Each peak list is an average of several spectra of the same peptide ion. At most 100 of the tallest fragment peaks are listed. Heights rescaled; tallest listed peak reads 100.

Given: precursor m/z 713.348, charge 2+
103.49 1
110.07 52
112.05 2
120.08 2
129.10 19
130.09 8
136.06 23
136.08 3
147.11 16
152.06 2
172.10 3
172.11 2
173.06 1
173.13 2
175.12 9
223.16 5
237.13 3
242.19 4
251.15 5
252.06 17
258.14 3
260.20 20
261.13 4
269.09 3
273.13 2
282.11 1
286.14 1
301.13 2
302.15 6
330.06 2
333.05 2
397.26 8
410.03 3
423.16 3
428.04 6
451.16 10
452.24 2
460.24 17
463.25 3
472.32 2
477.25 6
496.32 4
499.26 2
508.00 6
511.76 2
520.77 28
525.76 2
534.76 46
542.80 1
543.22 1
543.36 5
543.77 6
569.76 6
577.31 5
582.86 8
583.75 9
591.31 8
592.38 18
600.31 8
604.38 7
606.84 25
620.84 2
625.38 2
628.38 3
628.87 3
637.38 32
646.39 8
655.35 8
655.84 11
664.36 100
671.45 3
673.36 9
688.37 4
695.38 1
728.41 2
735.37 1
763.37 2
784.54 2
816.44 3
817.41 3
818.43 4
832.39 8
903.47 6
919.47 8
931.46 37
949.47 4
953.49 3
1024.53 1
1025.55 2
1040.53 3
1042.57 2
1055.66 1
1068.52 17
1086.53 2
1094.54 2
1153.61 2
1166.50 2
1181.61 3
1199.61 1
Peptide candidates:
- DGLGTRYS(ph)VHIK	very high, 98%
Mods: phosphorylation on S8 | Monoisotopic mass: 1424.6813 Da | Matched intensity: 54% | Organism: Escherichia coli | Order taken from the database: D1-G2, G4-R6
Interpreted peaks:
147.11 y1
260.20 y2
397.26 y3
496.32 y4
173.06 b2
286.14 b3
600.31 b6
763.37 b7
1166.50 b10
583.75 b10^2+
129.10 y1-H2O
130.09 y1-NH3
242.19 y2-H2O
728.41 y6-H3PO4
1042.57 y9-H3PO4
606.84 y11-H3PO4^2+
832.39 b8-H3PO4
931.46 b9-H3PO4
1068.52 b10-H3PO4
534.76 b10-H3PO4^2+
1181.61 b11-H3PO4
591.31 b11-H3PO4^2+
258.14 a3
735.37 a7
664.36 p-H3PO4^2+
223.16 internal-HI-CO
237.13 internal-VH
251.15 internal-HI
110.07 immonium H
136.08 immonium Y

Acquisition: organism=Escherichia coli. The technique used to fragment the peptides was HCD.